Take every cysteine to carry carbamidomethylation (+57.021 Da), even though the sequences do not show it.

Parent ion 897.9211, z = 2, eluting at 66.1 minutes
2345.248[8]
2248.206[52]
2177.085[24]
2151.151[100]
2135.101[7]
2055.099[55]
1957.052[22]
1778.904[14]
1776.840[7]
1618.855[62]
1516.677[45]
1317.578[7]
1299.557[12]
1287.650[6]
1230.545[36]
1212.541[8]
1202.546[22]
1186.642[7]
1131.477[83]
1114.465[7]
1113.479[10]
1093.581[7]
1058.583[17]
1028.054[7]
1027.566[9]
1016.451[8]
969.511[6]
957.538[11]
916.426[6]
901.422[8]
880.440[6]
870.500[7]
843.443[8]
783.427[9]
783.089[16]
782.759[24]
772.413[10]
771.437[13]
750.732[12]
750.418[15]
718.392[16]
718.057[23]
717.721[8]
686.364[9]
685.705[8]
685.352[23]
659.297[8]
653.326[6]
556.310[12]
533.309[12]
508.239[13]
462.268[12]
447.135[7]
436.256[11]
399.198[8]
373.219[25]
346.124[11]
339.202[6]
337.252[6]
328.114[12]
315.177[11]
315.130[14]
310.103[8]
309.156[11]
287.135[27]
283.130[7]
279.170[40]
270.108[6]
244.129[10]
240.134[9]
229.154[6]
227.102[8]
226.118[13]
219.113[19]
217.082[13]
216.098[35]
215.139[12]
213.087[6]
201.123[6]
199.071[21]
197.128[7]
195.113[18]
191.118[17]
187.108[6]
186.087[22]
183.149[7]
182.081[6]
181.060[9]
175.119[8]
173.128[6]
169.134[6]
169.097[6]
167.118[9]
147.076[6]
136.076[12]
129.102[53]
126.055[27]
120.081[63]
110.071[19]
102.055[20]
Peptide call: NAEKLESEDDVSQAFL
Match probability: 0.99
Modifications: none | Monoisotopic mass: 1793.8319 Da | Mass error: -2.4 ppm | Bond coverage: 10 of 15
Fragment ions:
imm. E: 102.055
imm. F: 120.081
b2: 186.087
y2: 279.170
a3: 287.135
b3: 315.130
int ESE-H2O: 328.114
int ESE: 346.124
int SEDD: 447.135
b5: 556.310
b12²⁺: 659.297
b6: 685.352
b8: 901.422
b9: 1016.451
b10-H2O: 1113.479
b10: 1131.477
a11: 1202.546
b11-H2O: 1212.541
b11: 1230.545
b12-H2O: 1299.557
b12: 1317.578
b14: 1516.677

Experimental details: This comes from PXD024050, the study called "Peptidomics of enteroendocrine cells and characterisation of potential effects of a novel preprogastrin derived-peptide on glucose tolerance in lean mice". In terms of species, the sample is from Mus musculus. No protease step here; the peptides were measured undigested. Note that the instrument was Q Exactive.